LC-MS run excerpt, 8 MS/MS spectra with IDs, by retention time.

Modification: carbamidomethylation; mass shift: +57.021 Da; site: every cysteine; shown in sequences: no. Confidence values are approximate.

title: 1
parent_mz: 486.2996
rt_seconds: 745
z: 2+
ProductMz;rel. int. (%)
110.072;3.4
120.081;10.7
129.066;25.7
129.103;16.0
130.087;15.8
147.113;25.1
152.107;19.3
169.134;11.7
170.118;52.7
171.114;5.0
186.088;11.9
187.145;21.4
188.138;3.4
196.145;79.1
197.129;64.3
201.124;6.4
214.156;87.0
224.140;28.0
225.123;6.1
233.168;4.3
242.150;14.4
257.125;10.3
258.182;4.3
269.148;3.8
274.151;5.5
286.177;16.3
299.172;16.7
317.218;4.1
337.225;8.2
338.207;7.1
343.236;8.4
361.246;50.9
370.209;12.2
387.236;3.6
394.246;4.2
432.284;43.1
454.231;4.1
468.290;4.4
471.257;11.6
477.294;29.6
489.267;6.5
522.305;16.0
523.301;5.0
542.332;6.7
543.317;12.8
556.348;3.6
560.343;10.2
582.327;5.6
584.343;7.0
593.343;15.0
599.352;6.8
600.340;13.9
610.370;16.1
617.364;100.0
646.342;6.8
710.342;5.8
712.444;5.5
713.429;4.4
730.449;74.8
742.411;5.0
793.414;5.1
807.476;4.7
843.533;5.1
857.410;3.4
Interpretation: QILGQAK(hib)K
Certainty: 90%
Other contenders: none found
Monoisotopic mass: 970.5811 Da; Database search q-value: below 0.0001; Organism: Mus musculus; Order not fixed by the main ion series: none
Interpreted peaks:
129.103: y1-H2O+
130.087: y1-NH3+
147.113: y1+
171.114: internal LG
186.088: internal GQ
214.156: a2+
224.140: b2-H2O+
225.123: b2-NH3+
242.150: b2+
257.125: internal GQA
258.182: internal AK(hib)-CO
286.177: internal AK(hib)
299.172: internal LGQ
337.225: b3-H2O+
338.207: b3-NH3+
343.236: y2-H2O+
361.246: y2+
370.209: internal LGQA
394.246: b4-H2O+
432.284: y3+
471.257: internal GQAK(hib)
477.294: prec-H2O++
522.305: b5-H2O+
542.332: y4-H2O+
543.317: y4-NH3+
560.343: y4+
593.343: b6-H2O+
600.340: y5-NH3+
617.364: y5+
730.449: y6+
807.476: b7-H2O+
843.533: y7+

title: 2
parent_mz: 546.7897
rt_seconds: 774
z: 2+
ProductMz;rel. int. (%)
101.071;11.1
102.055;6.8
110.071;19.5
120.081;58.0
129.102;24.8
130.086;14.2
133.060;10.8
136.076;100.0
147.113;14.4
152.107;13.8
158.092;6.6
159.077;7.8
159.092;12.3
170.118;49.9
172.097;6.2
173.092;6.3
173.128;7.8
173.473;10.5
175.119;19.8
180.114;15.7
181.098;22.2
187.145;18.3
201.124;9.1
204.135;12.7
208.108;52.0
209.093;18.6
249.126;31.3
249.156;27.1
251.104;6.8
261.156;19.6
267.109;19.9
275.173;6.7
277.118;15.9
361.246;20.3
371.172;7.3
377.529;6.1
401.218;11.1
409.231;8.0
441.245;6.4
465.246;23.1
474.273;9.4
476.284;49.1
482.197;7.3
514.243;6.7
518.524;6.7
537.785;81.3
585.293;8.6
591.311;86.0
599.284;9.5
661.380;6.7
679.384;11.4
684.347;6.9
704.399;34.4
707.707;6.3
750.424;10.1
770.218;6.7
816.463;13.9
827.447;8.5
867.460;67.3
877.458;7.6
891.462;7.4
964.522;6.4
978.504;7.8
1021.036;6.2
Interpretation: QPYIDSK(hib)R
Certainty: 90%
Other contenders: none found
Monoisotopic mass: 1091.5611 Da; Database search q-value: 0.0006; Organism: Mus musculus; Order not fixed by the main ion series: S6-K7
Interpreted peaks:
101.071: a1+
136.076: immonium Y
158.092: y1-NH3+
175.119: y1+
208.108: b2-H2O+
209.093: b2-NH3+
371.172: b3-H2O+
476.284: y3+
537.785: prec-H2O++
591.311: y4+
599.284: b5-H2O+
704.399: y5+
867.460: y6+
964.522: y7+

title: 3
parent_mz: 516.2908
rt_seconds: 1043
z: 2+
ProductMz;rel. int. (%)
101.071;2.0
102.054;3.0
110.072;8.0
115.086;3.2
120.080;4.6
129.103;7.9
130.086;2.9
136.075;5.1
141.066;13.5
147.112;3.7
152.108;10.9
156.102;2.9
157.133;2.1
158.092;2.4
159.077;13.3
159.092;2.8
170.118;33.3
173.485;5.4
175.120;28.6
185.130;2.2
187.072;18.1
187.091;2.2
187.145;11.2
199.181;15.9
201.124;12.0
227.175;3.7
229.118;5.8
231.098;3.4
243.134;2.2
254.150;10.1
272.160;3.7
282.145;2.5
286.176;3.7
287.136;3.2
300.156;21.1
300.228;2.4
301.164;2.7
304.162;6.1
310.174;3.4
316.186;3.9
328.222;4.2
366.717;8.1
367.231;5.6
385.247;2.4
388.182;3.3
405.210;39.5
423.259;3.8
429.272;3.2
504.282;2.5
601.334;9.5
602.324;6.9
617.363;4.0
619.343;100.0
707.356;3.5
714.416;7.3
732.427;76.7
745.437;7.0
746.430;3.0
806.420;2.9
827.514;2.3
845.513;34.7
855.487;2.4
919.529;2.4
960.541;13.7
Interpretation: ADLLK(hib)TER
Certainty: 90%
Other contenders: none found
Monoisotopic mass: 1030.5659 Da; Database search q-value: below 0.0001; Organism: Mus musculus; Order not fixed by the main ion series: none
Interpreted peaks:
102.054: immonium E
158.092: y1-NH3+
159.077: a2+
175.120: y1+
187.072: b2+
199.181: internal LL-CO
201.124: internal DL-CO
227.175: internal LL
229.118: internal DL
231.098: internal TE
272.160: a3+
282.145: b3-H2O+
287.136: y2-NH3+
300.156: b3+
300.228: internal LK(hib)-CO
304.162: y2+
310.174: y4++
316.186: internal K(hib)T
328.222: internal LK(hib)
366.717: y5++
388.182: y3-NH3+
405.210: y3+
423.259: y6++
429.272: internal LK(hib)T
601.334: y4-H2O+
619.343: y4+
714.416: y5-H2O+
732.427: y5+
845.513: y6+
960.541: y7+

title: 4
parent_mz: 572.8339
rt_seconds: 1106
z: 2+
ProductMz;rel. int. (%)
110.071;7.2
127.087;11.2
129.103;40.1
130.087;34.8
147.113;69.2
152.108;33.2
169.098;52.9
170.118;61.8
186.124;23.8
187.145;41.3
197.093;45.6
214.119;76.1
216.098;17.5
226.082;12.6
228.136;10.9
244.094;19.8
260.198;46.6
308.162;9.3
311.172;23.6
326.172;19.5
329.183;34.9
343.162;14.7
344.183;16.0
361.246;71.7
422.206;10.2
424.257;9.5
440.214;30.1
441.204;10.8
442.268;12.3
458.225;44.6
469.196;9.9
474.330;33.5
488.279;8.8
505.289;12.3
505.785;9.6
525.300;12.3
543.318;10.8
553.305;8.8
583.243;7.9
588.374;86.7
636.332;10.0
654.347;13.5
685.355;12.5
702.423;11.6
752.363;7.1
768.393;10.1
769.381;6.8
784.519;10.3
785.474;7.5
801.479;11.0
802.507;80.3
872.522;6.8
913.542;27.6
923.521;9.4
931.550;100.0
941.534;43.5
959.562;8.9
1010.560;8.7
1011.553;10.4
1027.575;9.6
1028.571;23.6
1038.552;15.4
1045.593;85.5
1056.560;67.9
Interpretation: VNEK(hib)NLTLK
Certainty: 90%
Other contenders: none found
Monoisotopic mass: 1143.6499 Da; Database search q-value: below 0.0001; Organism: Mus musculus; Order not fixed by the main ion series: none
Interpreted peaks:
129.103: y1-H2O+
130.087: y1-NH3+
147.113: y1+
186.124: a2+
197.093: b2-NH3+
214.119: b2+
216.098: internal NE-CO
226.082: internal NE-H2O
228.136: internal NL
244.094: internal NE
260.198: y2+
326.172: internal EK(hib)-H2O
329.183: internal K(hib)N
343.162: b3+
344.183: internal EK(hib)
361.246: y3+
440.214: internal NEK(hib)-H2O
442.268: internal K(hib)NL
458.225: internal NEK(hib)
474.330: y4+
543.318: internal K(hib)NLT
588.374: y5+
785.474: y6-NH3+
802.507: y6+
913.542: y7-H2O+
931.550: y7+
1027.575: y8-H2O+
1028.571: y8-NH3+
1045.593: y8+

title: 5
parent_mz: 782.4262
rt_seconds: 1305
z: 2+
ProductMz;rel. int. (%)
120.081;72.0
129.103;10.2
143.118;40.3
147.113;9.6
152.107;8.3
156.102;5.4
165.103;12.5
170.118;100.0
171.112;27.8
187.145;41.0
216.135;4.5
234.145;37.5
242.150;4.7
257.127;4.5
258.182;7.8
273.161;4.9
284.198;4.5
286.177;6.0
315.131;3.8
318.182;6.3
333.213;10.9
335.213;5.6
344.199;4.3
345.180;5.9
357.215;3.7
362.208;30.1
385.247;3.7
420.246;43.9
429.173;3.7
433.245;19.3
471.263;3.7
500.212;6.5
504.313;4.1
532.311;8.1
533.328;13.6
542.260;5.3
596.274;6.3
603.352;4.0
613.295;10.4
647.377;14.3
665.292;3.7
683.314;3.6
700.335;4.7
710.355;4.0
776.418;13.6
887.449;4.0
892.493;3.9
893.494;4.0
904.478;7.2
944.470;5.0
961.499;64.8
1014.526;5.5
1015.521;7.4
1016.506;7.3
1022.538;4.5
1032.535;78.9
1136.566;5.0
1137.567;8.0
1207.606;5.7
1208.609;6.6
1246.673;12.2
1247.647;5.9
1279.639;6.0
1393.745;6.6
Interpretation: AVFK(hib)AGQENISVSK
Certainty: 90%
Other contenders: none found
Monoisotopic mass: 1562.8304 Da; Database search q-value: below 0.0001; Organism: Mus musculus; Order not fixed by the main ion series: A1-V2
Interpreted peaks:
120.081: immonium F
129.103: y1-H2O+
143.118: a2+
147.113: y1+
171.112: b2+
216.135: y2-H2O+
234.145: y2+
257.127: internal AGQ
258.182: internal K(hib)A-CO
286.177: internal K(hib)A
315.131: internal GQE
318.182: b3+
333.213: y3+
362.208: internal FK(hib)
420.246: y4+
429.173: internal GQEN
433.245: internal FK(hib)A
532.311: b4+
533.328: y5+
603.352: b5+
647.377: y6+
776.418: y7+
887.449: y8-NH3+
904.478: y8+
944.470: y9-NH3+
961.499: y9+
1014.526: y10-H2O+
1015.521: y10-NH3+
1032.535: y10+
1246.673: y11+
1393.745: y12+

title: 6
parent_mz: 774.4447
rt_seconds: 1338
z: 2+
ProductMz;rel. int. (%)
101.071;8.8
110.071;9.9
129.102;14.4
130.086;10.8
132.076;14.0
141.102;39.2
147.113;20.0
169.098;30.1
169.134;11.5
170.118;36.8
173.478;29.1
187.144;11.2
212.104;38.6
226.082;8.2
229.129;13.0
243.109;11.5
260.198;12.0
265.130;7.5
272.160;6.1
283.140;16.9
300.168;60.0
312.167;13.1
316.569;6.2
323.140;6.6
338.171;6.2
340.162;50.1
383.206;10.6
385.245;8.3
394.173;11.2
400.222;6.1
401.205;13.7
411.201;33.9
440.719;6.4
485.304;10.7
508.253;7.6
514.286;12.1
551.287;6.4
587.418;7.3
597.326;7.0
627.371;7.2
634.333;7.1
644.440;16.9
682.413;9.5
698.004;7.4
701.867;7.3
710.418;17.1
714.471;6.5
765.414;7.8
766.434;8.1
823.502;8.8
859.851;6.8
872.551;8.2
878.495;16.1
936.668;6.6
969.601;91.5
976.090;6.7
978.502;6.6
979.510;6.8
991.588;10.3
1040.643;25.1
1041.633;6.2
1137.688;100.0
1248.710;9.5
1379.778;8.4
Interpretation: APNQPAPVEGK(hib)LIK
Certainty: 90%
Other contenders: none found
Monoisotopic mass: 1546.8719 Da; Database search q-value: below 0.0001; Organism: Mus musculus; Order not fixed by the main ion series: A1-P2, V8-E9, K11-L12
Interpreted peaks:
101.071: immonium Q
129.102: y1-H2O+
130.086: y1-NH3+
141.102: a2+
147.113: y1+
169.098: b2+
212.104: internal PN
243.109: internal NQ
260.198: y2+
265.130: b3-H2O+
272.160: internal GK(hib)
283.140: b3+
340.162: internal PNQ
383.206: a4+
385.245: internal GK(hib)L
394.173: b4-NH3+
401.205: internal EGK(hib)
411.201: b4+
485.304: y8++
508.253: b5+
514.286: internal EGK(hib)L
551.287: internal PAPVEG
587.418: y4+
597.326: internal PVEGK(hib)
644.440: y5+
872.551: y7+
969.601: y8+
1040.643: y9+
1137.688: y10+
1248.710: y11-NH3+
1379.778: y12+

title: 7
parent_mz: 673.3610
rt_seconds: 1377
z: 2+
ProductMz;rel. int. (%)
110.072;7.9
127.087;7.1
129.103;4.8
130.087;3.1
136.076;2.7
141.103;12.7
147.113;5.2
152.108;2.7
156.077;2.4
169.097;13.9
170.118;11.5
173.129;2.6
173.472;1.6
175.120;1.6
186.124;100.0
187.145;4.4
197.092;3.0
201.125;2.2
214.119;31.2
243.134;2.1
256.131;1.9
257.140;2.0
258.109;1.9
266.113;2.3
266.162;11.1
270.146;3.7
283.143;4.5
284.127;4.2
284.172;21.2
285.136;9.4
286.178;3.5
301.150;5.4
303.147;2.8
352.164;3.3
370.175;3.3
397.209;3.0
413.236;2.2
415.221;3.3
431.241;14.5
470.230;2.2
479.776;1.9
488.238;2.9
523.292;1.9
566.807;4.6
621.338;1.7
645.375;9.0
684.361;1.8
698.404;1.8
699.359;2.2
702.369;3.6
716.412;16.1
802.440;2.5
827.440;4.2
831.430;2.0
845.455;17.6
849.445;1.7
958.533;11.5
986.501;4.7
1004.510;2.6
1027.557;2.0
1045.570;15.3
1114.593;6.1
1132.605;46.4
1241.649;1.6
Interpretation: NVSSLEAK(hib)FHK
Certainty: 90%
Other contenders: none found
Monoisotopic mass: 1344.7038 Da; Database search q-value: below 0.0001; Order not fixed by the main ion series: N1-V2
Interpreted peaks:
110.072: immonium H
129.103: y1-H2O+
130.087: y1-NH3+
147.113: y1+
173.129: internal SL-CO
186.124: a2+
197.092: b2-NH3+
201.125: internal SL
214.119: b2+
243.134: internal LE
257.140: internal FH-CO
266.162: y2-H2O+
283.143: b3-H2O+
284.127: b3-NH3+
284.172: y2+
285.136: internal FH
286.178: internal AK(hib)
301.150: b3+
370.175: b4-H2O+
397.209: internal EAK(hib)-H2O
415.221: internal EAK(hib)
431.241: y3+
479.776: y7++
523.292: y8++
566.807: y9++
645.375: y4+
716.412: y5+
827.440: y6-H2O+
845.455: y6+
958.533: y7+
1027.557: y8-H2O+
1045.570: y8+
1114.593: y9-H2O+
1132.605: y9+

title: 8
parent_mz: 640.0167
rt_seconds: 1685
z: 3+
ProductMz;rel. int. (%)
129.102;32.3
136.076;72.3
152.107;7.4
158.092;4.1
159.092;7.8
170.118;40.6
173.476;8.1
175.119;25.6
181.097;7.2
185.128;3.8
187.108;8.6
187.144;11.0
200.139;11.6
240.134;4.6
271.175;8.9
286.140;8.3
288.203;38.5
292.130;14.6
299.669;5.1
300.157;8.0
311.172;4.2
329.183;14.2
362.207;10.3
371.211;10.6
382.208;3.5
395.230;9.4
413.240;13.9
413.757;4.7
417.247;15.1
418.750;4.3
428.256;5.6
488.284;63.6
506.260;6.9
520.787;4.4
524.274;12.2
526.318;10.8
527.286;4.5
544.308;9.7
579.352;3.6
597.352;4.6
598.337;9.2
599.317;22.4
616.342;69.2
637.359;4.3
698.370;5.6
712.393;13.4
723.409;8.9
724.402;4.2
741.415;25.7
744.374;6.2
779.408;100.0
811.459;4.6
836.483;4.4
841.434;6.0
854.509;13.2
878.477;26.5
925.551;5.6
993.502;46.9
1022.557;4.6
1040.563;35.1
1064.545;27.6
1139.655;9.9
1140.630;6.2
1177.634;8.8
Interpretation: AKEPTK(hib)LADVYQAELR
Certainty: 90%
Other contenders: none found
Monoisotopic mass: 1917.0207 Da; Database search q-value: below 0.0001; Organism: Mus musculus; Order not fixed by the main ion series: A1-K2, P4-T5
Interpreted peaks:
136.076: immonium Y
158.092: y1-NH3+
175.119: y1+
185.128: internal LA
200.139: b2+
271.175: y2-NH3+
286.140: internal ADV
288.203: y2+
292.130: internal YQ
299.669: y5-H2O++
300.157: internal LAD
311.172: b3-H2O+
329.183: b3+
362.207: b6-H2O++
371.211: b6++
395.230: internal PTK(hib)-H2O
413.240: internal PTK(hib)
417.247: y3+
418.750: b7-H2O++
488.284: y4+
520.787: b9++
527.286: b5+
598.337: y5-H2O+
599.317: y5-NH3+
616.342: y5+
712.393: internal PTK(hib)LAD
723.409: b6-H2O+
741.415: b6+
779.408: y6+
836.483: b7-H2O+
878.477: y7+
993.502: y8+
1022.557: b9-H2O+
1040.563: b9+
1064.545: y9+
1177.634: y10+

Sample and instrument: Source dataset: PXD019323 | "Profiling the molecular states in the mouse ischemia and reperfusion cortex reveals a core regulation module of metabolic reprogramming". The sample material stems from Mus musculus. Brain tissue lysed in 8 M urea, reduced, alkylated, trypsin digested; lactylpeptides enriched with pan anti-lactyllysine antibody beads; nanoLC (EASY-nLC 1000, 15 cm C18) on Q Exactive Plus, DDA top 12. Digestion enzyme: trypsin. Fragmentation: HCD; instrument: Q Exactive Plus.